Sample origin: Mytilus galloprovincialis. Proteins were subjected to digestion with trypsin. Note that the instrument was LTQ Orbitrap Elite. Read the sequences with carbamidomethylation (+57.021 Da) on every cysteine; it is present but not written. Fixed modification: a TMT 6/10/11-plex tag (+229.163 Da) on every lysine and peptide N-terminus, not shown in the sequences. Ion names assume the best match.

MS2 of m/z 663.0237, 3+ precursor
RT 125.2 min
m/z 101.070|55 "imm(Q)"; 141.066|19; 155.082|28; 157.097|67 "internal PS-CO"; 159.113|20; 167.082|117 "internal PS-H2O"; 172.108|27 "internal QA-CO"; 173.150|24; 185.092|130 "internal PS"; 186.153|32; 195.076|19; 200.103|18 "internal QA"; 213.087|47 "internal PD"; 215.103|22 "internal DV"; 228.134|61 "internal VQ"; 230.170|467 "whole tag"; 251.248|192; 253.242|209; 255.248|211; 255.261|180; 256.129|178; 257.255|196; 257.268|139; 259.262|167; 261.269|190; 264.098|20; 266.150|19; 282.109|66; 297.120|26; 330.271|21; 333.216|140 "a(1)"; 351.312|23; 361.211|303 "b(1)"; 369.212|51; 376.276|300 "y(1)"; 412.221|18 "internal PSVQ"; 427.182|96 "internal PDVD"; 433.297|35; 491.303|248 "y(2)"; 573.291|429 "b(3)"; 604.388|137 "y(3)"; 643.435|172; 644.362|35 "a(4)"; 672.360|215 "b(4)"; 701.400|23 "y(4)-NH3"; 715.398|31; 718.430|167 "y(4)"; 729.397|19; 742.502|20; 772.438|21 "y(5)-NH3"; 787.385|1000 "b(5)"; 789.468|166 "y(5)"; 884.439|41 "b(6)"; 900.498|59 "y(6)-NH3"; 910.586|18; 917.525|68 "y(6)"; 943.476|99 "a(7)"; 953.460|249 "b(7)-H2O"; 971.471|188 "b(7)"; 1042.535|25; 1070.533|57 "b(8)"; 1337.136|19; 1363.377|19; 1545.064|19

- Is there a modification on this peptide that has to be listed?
  No modifications to list.

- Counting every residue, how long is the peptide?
  14 residues long.

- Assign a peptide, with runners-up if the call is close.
  - MPDVDPSVQANLDK	99%